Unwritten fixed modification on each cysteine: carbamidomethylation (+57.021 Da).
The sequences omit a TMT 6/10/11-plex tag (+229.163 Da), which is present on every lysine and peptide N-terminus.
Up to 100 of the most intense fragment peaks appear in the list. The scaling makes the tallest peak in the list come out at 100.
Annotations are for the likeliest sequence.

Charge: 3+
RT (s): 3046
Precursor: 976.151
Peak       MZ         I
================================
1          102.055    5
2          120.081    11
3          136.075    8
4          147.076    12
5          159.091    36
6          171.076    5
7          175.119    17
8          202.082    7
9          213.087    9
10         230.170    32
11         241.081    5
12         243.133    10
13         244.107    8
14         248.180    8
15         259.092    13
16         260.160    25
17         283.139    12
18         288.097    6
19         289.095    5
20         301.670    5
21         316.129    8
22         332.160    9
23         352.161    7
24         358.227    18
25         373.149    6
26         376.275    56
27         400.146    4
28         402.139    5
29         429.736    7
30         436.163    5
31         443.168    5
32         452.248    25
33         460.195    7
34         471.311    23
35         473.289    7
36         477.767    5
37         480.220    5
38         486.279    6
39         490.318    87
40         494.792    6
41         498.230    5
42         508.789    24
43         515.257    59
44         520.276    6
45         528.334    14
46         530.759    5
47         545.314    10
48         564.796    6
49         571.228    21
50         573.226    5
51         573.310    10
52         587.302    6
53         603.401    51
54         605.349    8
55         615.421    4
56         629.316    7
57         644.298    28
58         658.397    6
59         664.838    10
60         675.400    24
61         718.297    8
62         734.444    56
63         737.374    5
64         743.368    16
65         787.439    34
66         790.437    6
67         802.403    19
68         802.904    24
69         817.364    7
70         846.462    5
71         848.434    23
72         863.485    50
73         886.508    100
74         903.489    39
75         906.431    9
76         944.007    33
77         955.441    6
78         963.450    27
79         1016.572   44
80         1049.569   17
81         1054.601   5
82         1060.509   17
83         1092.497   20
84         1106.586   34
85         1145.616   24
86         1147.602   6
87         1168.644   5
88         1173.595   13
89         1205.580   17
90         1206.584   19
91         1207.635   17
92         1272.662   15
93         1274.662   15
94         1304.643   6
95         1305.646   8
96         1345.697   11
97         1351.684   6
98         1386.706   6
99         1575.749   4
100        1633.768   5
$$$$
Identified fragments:
ion	m/z
y(1)+	376.275
y(2)+	490.318
y(3)+	603.401
y(4)+	734.444
y(5)+	863.485
y(6)+	1049.569
y(7)+	1106.586
y(8)+	1207.635
y(10)+	1351.684
b(1)+	358.227
b(2)+	471.311
b(3)+	528.334
b(4)+	675.400
b(6)+	903.489
b(7)+	1016.572
b(8)+	1145.616
b(9)+	1274.662
b(10)+	1345.697
b(12)+	1575.749
y(2)-NH3+	473.289
y(5)-NH3+	846.462
int EE-H2O	241.081
int IE	243.133
int GW	244.107
int EE	259.092
int WE	316.129
int GWE	373.149
immonium E	102.055
immonium F	120.081
immonium W	159.091
cleaved tag	230.170
Top hit: QLGFNNIEEADDGSTGWEMLNK
ID confidence: confident, 99%
PTMs: only the fixed ones | Calculated monoisotopic mass: 2925.4220 Da | Share of listed intensity explained: 45% | Cleavages seen: 18 of 21 | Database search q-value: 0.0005 | From protein: Response regulator (DQK91_15545, A0A6P1ZEN5) | Position in protein: 28-49 | Observed mass: 2925.431 Da

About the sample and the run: The sample under study is from Oceanidesulfovibrio marinus. The sample was digested using trypsin. These are HCD spectra acquired on Q Exactive Plus.